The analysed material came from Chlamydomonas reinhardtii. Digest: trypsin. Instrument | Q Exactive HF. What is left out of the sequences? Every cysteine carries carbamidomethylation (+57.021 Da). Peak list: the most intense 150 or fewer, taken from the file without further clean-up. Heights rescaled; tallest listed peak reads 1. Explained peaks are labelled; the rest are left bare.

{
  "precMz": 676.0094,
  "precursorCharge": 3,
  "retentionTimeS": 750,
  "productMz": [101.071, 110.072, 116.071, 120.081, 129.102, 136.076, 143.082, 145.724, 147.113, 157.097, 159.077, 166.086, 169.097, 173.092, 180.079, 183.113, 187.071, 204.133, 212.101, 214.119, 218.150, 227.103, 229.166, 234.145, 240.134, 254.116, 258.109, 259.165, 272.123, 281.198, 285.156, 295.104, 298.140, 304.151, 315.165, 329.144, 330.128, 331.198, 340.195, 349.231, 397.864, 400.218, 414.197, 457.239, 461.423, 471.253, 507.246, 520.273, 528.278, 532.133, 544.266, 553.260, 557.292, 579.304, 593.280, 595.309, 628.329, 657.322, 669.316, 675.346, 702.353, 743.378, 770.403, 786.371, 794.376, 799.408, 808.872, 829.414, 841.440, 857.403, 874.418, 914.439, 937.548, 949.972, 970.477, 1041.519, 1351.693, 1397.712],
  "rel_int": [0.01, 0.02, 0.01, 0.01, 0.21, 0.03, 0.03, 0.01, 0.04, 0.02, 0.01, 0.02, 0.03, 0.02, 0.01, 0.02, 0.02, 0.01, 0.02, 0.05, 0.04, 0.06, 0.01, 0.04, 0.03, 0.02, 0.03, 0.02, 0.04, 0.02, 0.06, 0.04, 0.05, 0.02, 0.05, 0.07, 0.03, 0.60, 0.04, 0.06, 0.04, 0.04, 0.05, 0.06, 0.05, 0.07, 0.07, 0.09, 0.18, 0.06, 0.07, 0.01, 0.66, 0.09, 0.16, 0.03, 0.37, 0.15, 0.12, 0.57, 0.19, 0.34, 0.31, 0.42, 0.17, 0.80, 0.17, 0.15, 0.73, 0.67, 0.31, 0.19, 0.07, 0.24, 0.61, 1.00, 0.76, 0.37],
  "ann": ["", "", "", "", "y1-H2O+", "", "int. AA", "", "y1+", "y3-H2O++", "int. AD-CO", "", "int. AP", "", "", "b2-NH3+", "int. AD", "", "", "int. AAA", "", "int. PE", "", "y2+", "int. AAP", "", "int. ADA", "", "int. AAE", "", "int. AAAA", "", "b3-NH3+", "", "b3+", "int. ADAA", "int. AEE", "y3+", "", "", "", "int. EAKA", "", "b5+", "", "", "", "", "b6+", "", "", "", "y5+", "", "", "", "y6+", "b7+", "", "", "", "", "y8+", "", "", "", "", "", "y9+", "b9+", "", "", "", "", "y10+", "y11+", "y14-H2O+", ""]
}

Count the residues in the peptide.
Peptide length = 21 residues.

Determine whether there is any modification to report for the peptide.
No reportable modification.

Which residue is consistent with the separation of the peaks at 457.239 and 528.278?
Observed difference: 71.039. Matching residue: alanine (A). Residue mass: 71.037.

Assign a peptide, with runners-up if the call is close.
KADAAAEEAKAEAAAAPEPSK (firm, 99%)

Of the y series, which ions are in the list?
y1, y2, y3, y5, y6, y8, y9, y10 and y11.

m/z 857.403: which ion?
Peak m/z 857.403 -> b9+: the first 9 residues (KADAAAEEA), charge 1+.

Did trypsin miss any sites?
Yes, 2: after K1 and K10.

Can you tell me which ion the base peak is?
Assignment for m/z 1041.519: y11+, i.e. the last 11 residues (AEAAAAPEPSK), charge 1+.